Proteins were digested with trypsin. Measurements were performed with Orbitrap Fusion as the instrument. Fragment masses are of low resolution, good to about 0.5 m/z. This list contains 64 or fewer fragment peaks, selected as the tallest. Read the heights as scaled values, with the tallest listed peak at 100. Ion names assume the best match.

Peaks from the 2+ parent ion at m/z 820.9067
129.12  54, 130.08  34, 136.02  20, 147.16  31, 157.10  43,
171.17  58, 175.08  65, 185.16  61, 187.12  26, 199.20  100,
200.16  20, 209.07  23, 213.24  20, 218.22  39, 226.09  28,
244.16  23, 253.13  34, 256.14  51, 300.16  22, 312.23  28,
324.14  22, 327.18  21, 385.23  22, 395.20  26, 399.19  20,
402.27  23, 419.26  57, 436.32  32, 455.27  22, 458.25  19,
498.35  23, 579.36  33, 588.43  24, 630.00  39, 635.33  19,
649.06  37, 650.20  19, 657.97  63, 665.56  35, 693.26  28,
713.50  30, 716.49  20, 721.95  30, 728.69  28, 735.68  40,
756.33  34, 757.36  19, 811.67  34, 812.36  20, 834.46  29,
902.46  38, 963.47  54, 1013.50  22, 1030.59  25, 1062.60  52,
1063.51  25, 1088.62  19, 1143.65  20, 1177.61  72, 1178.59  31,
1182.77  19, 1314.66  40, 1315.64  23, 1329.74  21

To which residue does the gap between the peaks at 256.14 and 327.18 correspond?
The residue matching the gap of 71.04 is alanine (A), residue mass 71.04.

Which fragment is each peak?
175.08 [y1 +R], 419.26 [y3 +IM], 635.33 [y5 +TD], 834.46 [y7 +QA], 963.47 [y8 +E], 1062.60 [y9 +V], 1177.61 [y10 +D], 1314.66 [y11 +H], 657.97 [y11++], 185.16 [b2 +AI], 256.14 [b3 +A], 327.18 [b4 +A], 579.36 [b6 +HD], 402.27 [y3-NH3], 436.32 [a5], 157.10 [a2 or y1-H2O], 811.67 [prec-H2O++], 1063.51 [y9 iso1], 1178.59 [y10 iso1], 1315.64 [y11 iso1]

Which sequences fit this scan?
AIAAHDVEQATDIMR (0.99)

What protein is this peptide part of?
GntR-family transcriptional regulator (MSMEI_0163, I7G2L2), residues 260 to 274; the same sequence is also encoded elsewhere (other genes: 1).

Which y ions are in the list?
y1, y3, y5, y7, y8, y9, y10 and y11.